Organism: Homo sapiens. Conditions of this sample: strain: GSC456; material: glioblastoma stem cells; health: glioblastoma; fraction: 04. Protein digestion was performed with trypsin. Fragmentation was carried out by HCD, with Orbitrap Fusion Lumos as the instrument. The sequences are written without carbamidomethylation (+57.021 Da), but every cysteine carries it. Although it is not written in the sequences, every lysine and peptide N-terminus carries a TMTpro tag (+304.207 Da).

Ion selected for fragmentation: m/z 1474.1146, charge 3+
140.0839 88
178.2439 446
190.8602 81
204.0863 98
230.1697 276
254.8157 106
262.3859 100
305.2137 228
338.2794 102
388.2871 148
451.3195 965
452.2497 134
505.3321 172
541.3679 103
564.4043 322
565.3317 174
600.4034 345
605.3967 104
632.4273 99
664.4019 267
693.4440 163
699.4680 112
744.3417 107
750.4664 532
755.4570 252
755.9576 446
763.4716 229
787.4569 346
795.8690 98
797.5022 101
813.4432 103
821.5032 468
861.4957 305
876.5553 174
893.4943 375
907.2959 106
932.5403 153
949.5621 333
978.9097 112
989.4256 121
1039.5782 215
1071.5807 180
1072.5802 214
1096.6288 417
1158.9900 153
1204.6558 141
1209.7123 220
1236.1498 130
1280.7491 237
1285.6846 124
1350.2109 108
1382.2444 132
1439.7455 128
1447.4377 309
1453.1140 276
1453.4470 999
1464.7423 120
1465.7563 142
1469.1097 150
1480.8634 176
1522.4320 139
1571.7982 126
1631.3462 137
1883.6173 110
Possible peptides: {"M(ox)LVVLLQANRDPDAGIDEAQVEQDAQALFQAGELK": 0.99}
Modifications: oxidation on M1
Theoretical neutral mass: 4419.3241 Da
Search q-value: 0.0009
Protein: Annexin A5 (ANXA5, P08758)
Protein positions: 152-186
Protein's organism: Homo sapiens
Neutral mass: 4419.322 Da
Fragment assignments: 451.32 y(1), 750.47 y(4), 821.50 y(5), 1096.63 y(7), 893.49 b(13) 2+, 787.46 b(11) 2+, 600.40 b(3)-CH4SO, 949.56 y(6), 564.40 y(2), 664.40 b(3), 1280.75 y(9), 763.47 b(4), 305.21 tag ion, 1209.71 y(8), 1071.58 b(17) 2+, 565.33 b(2), 876.56 b(5), 693.44 y(3), 932.54 y(6)-NH3, 452.25 b(1), 699.47 b(4)-CH4SO